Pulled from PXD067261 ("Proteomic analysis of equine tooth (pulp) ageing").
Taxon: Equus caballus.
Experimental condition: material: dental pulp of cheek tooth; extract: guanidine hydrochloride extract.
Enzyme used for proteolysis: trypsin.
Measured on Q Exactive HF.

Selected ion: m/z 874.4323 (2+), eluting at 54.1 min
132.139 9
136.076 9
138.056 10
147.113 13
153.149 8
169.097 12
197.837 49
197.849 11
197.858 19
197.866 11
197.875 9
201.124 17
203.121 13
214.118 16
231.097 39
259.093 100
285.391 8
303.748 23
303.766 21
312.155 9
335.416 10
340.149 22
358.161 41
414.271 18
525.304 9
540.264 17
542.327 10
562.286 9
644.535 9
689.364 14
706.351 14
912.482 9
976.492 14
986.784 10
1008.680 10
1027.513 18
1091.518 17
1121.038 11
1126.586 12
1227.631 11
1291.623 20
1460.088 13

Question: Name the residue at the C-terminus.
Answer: It is lysine (K).

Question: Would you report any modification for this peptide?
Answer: Yes. Modification(s): oxidation on M10.

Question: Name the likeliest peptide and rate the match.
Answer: EEVVTVDTWM[Oxidation]QGPLK
Confidence in the match: confident, 99%

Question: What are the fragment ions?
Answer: 147.113 = y1; 201.124 = int(VT); 231.097 = a2; 259.093 = b2; 340.149 = b3-H2O; 358.161 = b3; 414.271 = y4; 525.304 = y5-NH3; 540.264 = b5-H2O; 542.327 = y5; 689.364 = y6; 976.492 = y8; 1091.518 = y9; 1126.586 = y10-CH4SO; 1227.631 = y11-CH4SO; 1291.623 = y11

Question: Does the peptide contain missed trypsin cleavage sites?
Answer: Zero.

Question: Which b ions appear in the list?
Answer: b2 and b3.

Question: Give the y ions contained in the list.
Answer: y1, y4, y5, y6, y8, y9 and y11.

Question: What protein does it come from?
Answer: Glutathione S-transferase (LOC100053249, F6VSN2), residues 41 to 55.